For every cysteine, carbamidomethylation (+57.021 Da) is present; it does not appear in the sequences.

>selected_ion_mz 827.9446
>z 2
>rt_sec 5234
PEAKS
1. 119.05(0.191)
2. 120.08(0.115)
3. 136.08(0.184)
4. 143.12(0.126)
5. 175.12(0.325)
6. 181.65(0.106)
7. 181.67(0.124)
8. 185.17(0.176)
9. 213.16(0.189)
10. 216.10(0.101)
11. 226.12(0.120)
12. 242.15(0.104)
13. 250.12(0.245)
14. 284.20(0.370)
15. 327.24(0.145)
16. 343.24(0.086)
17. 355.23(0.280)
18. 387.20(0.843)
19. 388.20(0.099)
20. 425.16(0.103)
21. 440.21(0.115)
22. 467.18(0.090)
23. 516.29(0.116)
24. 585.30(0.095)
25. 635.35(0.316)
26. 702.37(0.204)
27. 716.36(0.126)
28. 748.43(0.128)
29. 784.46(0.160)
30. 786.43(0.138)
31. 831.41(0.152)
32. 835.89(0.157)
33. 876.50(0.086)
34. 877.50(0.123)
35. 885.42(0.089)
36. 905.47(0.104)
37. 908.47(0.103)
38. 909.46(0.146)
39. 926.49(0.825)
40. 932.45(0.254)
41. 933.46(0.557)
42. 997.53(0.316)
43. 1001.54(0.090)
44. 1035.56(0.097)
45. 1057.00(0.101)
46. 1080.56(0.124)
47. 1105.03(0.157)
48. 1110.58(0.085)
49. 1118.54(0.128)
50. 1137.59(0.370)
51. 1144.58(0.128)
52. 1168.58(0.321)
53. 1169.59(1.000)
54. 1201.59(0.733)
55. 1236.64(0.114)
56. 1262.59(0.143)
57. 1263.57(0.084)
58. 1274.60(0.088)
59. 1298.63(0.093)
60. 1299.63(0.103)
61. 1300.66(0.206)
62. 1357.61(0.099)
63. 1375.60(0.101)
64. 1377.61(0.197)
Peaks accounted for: y1 +R 175.12; y3 +PD 387.20; y6 +TLD 716.36; y8 +PI 926.49; y9 +A 997.53; y10 +M[Oxidation] 1144.58; y11 +G 1201.59; y12 +V 1300.66; b2 +VL 213.16; b3 +A 284.20; b4 +A 355.23; y8-17 909.46; y11-64 1137.59; a2 185.17; a4 327.24; internal AAV 242.15
Match: VLAAVGM[Oxidation]APITLDPDR 0.99
Calculated mass: 1653.8760 Da; Bonds covered: 10 of 15; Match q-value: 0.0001; Stretches of unproven order: V1-L2, P9-I10, T11-D13, P14-D15
Another precursor seems to contribute: NYDGSWTEWGNAVR (2+), giving y5 516.29; y6 702.37; y7 831.41; y8 932.45; y9 1118.54; y11 1262.59; y12 1377.61

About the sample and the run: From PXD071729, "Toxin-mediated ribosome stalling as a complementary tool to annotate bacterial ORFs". Sample: Mycobacterium tuberculosis H37Rv. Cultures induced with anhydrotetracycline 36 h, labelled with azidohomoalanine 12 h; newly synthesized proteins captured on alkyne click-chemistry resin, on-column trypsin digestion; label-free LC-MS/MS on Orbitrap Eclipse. The peptides result from digestion with trypsin. The peptides were measured on Orbitrap Eclipse.